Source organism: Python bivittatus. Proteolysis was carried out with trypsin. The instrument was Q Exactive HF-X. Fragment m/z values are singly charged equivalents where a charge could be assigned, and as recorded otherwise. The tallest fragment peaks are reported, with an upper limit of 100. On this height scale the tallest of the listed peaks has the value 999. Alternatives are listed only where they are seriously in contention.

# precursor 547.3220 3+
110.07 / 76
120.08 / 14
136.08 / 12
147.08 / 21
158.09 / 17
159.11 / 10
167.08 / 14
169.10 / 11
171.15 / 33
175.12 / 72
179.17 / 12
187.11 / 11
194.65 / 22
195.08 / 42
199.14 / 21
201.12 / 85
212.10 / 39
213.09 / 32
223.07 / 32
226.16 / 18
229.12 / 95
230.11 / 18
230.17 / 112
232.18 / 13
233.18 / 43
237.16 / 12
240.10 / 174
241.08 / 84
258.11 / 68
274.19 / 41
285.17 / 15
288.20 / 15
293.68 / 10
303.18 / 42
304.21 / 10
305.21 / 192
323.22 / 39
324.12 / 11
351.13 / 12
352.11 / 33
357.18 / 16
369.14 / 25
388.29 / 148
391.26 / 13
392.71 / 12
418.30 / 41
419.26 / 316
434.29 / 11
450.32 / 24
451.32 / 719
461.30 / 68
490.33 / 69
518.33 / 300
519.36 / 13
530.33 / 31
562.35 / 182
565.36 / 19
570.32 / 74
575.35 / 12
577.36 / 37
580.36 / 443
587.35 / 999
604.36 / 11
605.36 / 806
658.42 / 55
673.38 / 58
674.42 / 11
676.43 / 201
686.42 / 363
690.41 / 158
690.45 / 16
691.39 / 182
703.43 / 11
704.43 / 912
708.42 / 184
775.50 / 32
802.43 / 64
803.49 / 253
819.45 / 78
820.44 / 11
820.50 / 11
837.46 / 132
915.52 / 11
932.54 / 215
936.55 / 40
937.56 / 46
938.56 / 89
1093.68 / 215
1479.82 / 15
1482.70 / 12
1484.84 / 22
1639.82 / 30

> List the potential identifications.
- [TMTpro]-NVSVVEQEK[TMTpro] [firm, 99%]

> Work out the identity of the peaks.
int VS-CO 159.11; int VS-H2O 169.10; int VV-CO 171.15; int VS 187.11; int VV 199.14; int VE-CO 201.12; y1^2+ 226.16; int VE 229.12; int EQ-CO 230.11; int EQ-H2O 240.10; int EQ 258.11; intact tag 305.21; int VEQ 357.18; a1 391.26; b1 419.26; y1-NH3 434.29; y1 451.32; a2 490.33; b2 518.33; y2-H2O 562.35; a3 577.36; y2 580.36; b3-H2O 587.35; b3 605.36; a4 676.43; b4-H2O 686.42; y3-H2O 690.41; y3-NH3 691.39; b4 704.43; y3 708.42; a5 775.50; b5 803.49; y4-H2O 819.45; y4-NH3 820.44; y4 837.46; b6-NH3 915.52; b6 932.54

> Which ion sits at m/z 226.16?
m/z 226.16 is identified as y1^2+, representing the last residue (K), charge 2+.

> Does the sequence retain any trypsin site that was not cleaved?
No missed sites.

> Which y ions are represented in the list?
y1, y2, y3 and y4.

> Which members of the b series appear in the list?
b1, b2, b3, b4, b5 and b6.